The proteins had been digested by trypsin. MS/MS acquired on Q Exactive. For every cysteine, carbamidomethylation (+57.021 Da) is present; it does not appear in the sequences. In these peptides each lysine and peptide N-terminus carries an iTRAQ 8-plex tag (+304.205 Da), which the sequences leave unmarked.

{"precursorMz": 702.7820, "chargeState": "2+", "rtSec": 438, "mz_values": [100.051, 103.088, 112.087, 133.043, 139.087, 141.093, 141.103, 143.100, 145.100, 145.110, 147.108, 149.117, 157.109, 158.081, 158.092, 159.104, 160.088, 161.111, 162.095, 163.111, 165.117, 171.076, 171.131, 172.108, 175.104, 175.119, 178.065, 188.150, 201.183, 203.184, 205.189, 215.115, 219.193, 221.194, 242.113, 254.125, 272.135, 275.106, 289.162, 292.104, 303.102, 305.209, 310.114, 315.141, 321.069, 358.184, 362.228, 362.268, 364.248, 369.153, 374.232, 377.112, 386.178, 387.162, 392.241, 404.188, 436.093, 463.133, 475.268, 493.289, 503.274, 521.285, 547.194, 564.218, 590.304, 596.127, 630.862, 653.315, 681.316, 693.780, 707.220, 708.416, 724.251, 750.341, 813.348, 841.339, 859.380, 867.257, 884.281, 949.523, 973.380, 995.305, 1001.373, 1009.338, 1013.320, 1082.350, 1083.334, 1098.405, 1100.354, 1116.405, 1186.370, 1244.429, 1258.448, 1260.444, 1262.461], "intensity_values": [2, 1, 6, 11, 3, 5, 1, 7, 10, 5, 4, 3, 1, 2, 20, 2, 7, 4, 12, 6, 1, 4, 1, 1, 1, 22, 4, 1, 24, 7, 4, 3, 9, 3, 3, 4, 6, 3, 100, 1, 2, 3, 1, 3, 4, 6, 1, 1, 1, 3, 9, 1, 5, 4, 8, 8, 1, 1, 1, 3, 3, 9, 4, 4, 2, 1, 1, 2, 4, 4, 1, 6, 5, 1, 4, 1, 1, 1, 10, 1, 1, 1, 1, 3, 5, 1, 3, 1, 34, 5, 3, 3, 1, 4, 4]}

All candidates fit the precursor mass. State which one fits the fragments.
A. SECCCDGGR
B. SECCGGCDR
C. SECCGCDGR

The answer is A. The b and y ion matches total 13 for A, 9 for B and 9 for C.

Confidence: very strong
Fragment matches: y1 (175.119), y3 (289.162), y4 (404.188), y5 (564.218), y6 (724.251), y7 (884.281), y8 (1013.320), b1 (392.241), b2 (521.285), b3 (681.316), b4 (841.339), b5 (1001.373), b6 (1116.405), y1-H2O (157.109), y1-NH3 (158.092), y2-NH3 (215.115), y3-NH3 (272.135), y4-H2O (386.178), y4-NH3 (387.162), y5-NH3 (547.194), y6-NH3 (707.220), y7-NH3 (867.257), y8-H2O (995.305), b2-H2O (503.274), b6-H2O (1098.405), a1 (364.248), a2 (493.289), a3 (653.315), a4 (813.348), a5 (973.380), prec-H2O^2 (693.780), CC internal (321.069), CCD internal (436.093), CCCD internal (596.127), imm(R-NH3) (112.087), imm(C(cam)) (133.043), whole tag (305.209)